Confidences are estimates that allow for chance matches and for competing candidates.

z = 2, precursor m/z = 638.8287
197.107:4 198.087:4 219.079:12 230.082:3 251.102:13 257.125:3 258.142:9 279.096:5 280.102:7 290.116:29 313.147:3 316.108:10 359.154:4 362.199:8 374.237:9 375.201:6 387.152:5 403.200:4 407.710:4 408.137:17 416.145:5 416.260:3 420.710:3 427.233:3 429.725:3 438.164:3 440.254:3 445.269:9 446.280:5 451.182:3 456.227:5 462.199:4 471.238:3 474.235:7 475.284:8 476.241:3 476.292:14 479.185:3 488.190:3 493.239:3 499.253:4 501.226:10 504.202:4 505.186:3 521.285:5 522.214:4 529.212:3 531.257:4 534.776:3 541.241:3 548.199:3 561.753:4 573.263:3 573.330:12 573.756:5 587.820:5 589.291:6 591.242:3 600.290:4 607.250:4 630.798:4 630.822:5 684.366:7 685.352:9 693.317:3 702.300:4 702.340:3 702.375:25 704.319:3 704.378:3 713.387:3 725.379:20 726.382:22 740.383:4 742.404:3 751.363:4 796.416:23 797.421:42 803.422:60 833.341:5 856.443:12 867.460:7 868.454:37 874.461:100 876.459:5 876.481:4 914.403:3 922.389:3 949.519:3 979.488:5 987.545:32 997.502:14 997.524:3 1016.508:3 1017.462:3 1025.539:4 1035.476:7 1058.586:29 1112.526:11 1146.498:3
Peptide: SMAIATEQAVQK
Match confidence: firm, 99%
Alternative assignments: none found
Chemical formula: C53H93N15O19S | Monoisotopic mass: 1275.6493 Da | Precursor error: -5.0 ppm | Cleavages seen: 8 of 11 | Protein match: Sucrase-isomaltase, intestinal (SI, P14410) | Position in protein: 565-576 | Specificity: one end was not made by the enzyme
Marked peaks:
- 374.237: y3
- 445.269: y4
- 573.330: y5
- 702.375: y6
- 803.422: y7
- 874.461: y8
- 987.545: y9
- 1058.586: y10
- 219.079: b2
- 290.116: b3
- 403.200: b4
- 474.235: b5
- 704.319: b7
- 258.142: y2-NH3
- 684.366: y6-H2O
- 685.352: y6-NH3
- 856.443: y8-H2O
- 521.285: y10-NH3++
- 456.227: b5-H2O
- 1112.526: b11-H2O
- 375.201: a4
- 359.154: TEQ internal

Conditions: Taxon: Homo sapiens. Protease: trypsin. Acquisition instrument: autoflex.